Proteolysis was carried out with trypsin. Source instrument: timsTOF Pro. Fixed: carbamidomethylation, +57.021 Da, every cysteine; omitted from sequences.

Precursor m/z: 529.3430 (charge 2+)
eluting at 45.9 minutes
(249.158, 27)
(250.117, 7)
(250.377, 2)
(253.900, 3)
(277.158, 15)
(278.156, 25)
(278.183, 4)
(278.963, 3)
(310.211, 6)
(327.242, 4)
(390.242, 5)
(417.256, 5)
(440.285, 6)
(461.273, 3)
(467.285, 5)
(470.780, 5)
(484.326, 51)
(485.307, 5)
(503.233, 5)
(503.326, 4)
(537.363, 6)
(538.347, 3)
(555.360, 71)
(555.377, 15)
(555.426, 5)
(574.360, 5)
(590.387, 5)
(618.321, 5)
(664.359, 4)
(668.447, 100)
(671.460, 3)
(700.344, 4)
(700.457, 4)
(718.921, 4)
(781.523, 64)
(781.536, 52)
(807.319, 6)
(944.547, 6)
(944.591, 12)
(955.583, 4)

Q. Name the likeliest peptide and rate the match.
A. LYILAPIVR 99%

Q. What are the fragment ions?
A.
249.158  a2
277.158  b2
278.183  y5^2
310.211  PIV internal
390.242  b3
484.326  y4
485.307  b4-H2O
503.326  b4
555.360  y5
574.360  b5
668.447  y6
781.536  y7
944.591  y8

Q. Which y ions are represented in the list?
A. y4, y5, y6, y7 and y8.

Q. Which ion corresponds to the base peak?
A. The signal at m/z 668.447 corresponds to y6, namely the last 6 residues (LAPIVR), charge 1+.

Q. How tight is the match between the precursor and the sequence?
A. +1.8 ppm, based on a calculated m/z of 529.3421.

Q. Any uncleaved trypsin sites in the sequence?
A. It has none.